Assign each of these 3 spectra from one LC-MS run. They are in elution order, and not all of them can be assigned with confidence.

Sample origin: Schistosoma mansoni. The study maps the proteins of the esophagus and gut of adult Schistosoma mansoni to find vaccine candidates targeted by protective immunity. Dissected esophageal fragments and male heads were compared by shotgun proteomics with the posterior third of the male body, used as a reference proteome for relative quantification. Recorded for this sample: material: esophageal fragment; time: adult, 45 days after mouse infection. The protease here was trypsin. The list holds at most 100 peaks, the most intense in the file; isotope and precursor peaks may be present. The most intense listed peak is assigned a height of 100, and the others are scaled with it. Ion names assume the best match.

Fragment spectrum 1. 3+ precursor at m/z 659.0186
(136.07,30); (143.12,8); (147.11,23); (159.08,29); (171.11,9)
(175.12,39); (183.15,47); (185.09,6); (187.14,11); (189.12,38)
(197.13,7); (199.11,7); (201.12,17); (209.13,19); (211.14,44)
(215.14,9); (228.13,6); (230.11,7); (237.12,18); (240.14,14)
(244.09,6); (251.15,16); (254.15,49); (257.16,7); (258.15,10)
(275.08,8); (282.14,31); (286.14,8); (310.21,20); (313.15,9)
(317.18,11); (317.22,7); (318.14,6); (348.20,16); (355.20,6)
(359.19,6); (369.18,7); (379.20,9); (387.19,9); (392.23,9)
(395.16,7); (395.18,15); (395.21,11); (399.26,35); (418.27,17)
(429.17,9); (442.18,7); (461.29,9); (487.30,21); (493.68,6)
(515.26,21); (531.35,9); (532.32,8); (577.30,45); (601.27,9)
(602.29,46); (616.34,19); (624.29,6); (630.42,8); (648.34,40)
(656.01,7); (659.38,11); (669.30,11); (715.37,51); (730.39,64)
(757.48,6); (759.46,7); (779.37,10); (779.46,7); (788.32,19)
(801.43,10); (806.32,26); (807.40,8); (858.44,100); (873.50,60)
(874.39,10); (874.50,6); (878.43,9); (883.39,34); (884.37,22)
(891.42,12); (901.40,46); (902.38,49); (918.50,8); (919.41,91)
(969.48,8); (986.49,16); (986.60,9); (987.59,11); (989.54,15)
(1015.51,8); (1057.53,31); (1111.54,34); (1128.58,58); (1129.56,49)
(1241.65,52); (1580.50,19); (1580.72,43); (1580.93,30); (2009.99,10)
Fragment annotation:
  858.44 y8
  730.39 y6
  1128.58 y11
  1241.65 y12
  175.12 y1
  1111.54 y11-NH3
  1057.53 y10
  487.30 y4
  616.34 y5
  986.49 y9
  348.20 internal PLH
  989.54 b10
  801.43 y7
  258.15 a3
  461.29 internal PLHL
  429.17 internal ANEN
  387.19 b4
  532.32 internal PLHLA
  918.50 b9
  286.14 b3
  969.48 y9-NH3
  369.18 b4-H2O
  257.16 y2-NH3
  359.19 a4
Suggested sequence: N(deam)GLTPLHLAAQGANENVVR
Confidence: 0.95
Share of listed intensity explained: 27%

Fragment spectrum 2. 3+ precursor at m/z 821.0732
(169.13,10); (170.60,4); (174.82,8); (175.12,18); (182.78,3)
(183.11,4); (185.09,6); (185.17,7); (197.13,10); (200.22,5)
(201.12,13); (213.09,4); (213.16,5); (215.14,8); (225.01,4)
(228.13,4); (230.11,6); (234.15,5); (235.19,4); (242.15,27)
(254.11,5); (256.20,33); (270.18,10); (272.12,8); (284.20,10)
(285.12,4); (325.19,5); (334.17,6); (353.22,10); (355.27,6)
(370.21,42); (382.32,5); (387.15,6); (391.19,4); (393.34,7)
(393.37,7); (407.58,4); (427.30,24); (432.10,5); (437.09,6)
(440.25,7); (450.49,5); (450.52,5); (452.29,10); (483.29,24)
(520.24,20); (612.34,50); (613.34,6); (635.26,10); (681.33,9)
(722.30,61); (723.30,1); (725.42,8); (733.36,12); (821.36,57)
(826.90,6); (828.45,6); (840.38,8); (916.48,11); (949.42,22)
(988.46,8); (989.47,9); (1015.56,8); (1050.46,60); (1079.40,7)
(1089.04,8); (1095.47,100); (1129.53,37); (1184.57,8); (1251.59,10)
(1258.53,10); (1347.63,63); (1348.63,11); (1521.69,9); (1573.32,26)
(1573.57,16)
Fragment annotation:
  1347.63 y12
  722.30 y6
  1050.46 y9
  612.34 b5
  370.21 b3
  242.15 b2
  483.29 b4
  949.42 y8
  520.24 y4
  175.12 y1
  201.12 internal IS
  1348.63 y12 iso1
  635.26 y5
  197.13 internal LT-H2O
  1521.69 y14
  725.42 b6
  215.14 internal LT
  272.12 internal SSP
  185.09 internal SP
  613.34 b5 iso1
  230.11 internal TQ
  254.11 internal SSP-H2O
  391.19 y3
  228.13 internal QV
  183.11 internal IS-H2O
  723.30 y6 iso1
Suggested sequence: (cam)-LAQIEISQSSPSLTQVSDESER
Confidence: 0.75

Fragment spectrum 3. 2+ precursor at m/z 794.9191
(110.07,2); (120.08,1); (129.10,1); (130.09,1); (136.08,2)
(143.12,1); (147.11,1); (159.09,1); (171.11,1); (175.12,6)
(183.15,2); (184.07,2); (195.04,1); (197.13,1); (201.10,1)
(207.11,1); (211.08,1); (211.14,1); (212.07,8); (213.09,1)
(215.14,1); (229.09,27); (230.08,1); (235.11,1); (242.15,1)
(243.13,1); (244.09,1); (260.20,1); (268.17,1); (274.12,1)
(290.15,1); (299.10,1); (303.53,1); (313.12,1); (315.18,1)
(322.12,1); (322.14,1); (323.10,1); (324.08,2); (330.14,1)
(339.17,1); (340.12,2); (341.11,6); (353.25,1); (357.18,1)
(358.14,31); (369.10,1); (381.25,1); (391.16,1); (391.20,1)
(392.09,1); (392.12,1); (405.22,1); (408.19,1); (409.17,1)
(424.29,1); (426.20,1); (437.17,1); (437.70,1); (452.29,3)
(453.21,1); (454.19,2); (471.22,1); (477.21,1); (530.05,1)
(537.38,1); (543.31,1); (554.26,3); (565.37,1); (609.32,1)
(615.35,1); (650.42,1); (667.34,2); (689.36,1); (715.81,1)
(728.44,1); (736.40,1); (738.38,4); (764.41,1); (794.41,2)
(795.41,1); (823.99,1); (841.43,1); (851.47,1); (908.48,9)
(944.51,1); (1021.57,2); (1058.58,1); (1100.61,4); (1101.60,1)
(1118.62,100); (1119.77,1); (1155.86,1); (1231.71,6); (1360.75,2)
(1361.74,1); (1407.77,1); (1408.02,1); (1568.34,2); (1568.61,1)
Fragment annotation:
  1118.62 y10
  358.14 b3
  229.09 b2
  908.48 y8
  212.07 b2-NH3
  341.11 b3-NH3
  1231.71 y11
  175.12 y1
  1100.61 y10-H2O
  738.38 b7
  554.26 y4
  452.29 internal PIGLA
  183.15 internal IP-CO
  1021.57 y9
  667.34 y5
  1360.75 y12
  340.12 b3-H2O
  136.08 imm. Y
  454.19 b4-NH3
  851.47 b8
  211.14 internal IP
  471.22 b4
  565.37 internal PIGLAI
  268.17 internal PIG
  201.10 a2
  244.09 internal NE
  391.20 y3
  330.14 a3
  381.25 internal IPIG
  243.13 internal EI
  339.17 internal NEI-H2O
  357.18 internal NEI
  1101.60 y10-H2O iso1
  242.15 internal GLA
  453.21 b4-H2O
  211.08 b2-H2O
  171.11 internal IG
  290.15 y2
  215.14 internal EI-CO
  143.12 internal IG-CO
Suggested sequence: NNEIPIGLAIYTDR
Confidence: 0.99
Share of listed intensity explained: 86%; Taxon: Schistosoma mansoni